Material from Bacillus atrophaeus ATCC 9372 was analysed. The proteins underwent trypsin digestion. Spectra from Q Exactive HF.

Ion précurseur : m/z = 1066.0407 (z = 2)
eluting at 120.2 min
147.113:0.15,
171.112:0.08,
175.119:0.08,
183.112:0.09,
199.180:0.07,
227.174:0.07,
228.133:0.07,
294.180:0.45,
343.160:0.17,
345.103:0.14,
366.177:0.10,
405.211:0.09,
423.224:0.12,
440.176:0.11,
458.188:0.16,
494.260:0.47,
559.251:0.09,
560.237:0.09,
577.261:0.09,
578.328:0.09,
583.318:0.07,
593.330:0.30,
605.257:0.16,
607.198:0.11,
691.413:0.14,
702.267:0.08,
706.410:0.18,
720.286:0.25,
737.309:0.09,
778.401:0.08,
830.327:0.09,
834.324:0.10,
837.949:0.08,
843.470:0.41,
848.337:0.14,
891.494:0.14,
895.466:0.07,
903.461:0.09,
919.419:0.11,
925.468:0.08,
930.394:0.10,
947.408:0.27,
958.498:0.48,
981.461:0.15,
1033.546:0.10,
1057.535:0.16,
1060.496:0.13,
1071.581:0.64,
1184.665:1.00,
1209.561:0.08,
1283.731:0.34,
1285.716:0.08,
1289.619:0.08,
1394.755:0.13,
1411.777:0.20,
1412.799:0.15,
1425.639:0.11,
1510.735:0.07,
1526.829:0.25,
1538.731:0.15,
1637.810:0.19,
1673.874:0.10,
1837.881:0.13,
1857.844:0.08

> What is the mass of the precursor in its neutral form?
2130.067 Da. Working: subtract the proton mass 1.00728 from the m/z, then multiply by 2.

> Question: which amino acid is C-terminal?
K = lysine.

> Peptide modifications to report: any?
No, none to report.

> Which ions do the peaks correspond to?
y1 147.11
b2 171.11
int(II-CO) 199.18
int(II) 227.17
b3 228.13
y2 294.18
b4 343.16
int(GGDD) 345.10
int(IDH) 366.18
y3-H2O 405.21
y3 423.22
b5-H2O 440.18
b5 458.19
y4 494.26
a6 577.26
y5 593.33
b6 605.26
b7-H2O 702.27
y6 706.41
b7 720.29
b8-H2O 830.33
y7 843.47
b8 848.34
a9 919.42
b9-NH3 930.39
b9 947.41
y8 958.50
prec-NH3++ 1057.54
b10 1060.50
y9 1071.58
y10 1184.67
y11 1283.73
y12-NH3 1394.76
y12 1411.78
y13 1526.83
b14 1538.73
b15 1637.81
y14 1673.87
b17 1837.88

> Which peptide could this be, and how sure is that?
LGGDDFDQVIIDHLVAEFK
How sure: 0.99

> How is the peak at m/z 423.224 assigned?
The peak at m/z 423.224 is y3: the last 3 residues (EFK), charge 1+.

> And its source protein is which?
Chaperone protein DnaK (dnaK, A0ABN3ZBE7), residues 197 to 215.

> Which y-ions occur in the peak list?
y1, y2, y3, y4, y5, y6, y7, y8, y9, y10, y11, y12, y13 and y14.

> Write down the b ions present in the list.
b2, b3, b4, b5, b6, b7, b8, b9, b10, b14, b15 and b17.